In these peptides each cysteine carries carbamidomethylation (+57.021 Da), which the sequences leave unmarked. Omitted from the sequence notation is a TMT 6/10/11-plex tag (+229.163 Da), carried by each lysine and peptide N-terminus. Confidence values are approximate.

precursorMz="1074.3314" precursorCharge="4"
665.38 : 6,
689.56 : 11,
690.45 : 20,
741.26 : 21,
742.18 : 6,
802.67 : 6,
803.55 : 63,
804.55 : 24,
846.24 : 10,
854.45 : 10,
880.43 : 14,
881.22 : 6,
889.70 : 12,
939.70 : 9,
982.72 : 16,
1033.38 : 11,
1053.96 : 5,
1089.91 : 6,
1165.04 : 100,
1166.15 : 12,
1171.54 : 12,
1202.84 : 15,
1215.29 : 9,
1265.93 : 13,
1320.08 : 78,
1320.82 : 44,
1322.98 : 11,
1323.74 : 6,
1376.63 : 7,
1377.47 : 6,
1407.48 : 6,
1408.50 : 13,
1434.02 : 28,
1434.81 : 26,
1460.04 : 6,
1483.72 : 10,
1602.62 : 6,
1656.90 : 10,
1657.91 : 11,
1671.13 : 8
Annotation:
y(12)^2+	802.67
y(13)^2+	846.24
y(14)^2+	889.70
y(16)^2+	982.72
y(17)^2+	1033.38
y(18)^2+	1089.91
y(19)^2+	1171.54
y(22)^2+	1320.08
y(22)^3+	880.43
y(23)^2+	1376.63
y(24)^2+	1434.02
y(25)^2+	1483.72
y(30)^3+	1165.04
b(4)	690.45
b(5)	803.55
b(10)^2+	665.38
b(13)	1656.90
b(5) iso1	804.55
b(13) iso1	1657.91
Assignment: AEFILPN(deam)GQEVDLPISYLTSVSSLIVWHPANPAEK
Match confidence: tentative, 50%
Observed mass: 4293.296 Da

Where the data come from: The sample under study is from Homo sapiens. The protein sample was treated with trypsin for digestion. Mass spectrometer Orbitrap Fusion Lumos, fragmentation CID. Expect fragment mass errors of up to 0.5 m/z.